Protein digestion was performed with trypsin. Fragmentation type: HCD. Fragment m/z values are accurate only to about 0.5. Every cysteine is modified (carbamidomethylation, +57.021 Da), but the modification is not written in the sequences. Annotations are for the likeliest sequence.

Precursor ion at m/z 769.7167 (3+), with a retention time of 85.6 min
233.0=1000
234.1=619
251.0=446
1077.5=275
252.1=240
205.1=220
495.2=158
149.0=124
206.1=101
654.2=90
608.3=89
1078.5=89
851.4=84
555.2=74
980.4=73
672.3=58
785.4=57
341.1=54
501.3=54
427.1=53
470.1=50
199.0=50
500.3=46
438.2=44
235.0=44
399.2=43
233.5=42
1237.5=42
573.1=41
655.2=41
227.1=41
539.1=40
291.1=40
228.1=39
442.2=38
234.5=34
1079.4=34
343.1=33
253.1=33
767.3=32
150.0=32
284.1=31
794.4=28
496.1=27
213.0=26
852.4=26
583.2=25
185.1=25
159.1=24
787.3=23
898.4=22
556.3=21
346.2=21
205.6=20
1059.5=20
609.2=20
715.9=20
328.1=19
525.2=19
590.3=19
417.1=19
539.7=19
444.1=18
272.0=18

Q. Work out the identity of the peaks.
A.
234.1 y2
291.1 y3
438.2 y4
495.2 y5
608.3 y6
794.4 y7
851.4 y8
980.4 y9
1077.5 y10
1237.5 y11
346.2 b3
573.1 b5
672.3 b6
785.4 b7
1059.5 y10-H2O
213.0 b2-H2O
427.1 b4-H2O
555.2 b5-H2O
654.2 b6-H2O
767.3 b7-H2O
159.1 imm W
496.1 y5 iso1
609.2 y6 iso1
655.2 b6-H2O iso1
852.4 y8 iso1
1078.5 y10 iso1

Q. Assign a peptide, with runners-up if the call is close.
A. ETDVQVLLATCPEGWIGFGSK
Est. probability: 0.99

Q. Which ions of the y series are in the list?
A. y2, y3, y4, y5, y6, y7, y8, y9, y10 and y11.

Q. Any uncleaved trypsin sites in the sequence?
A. No missed sites.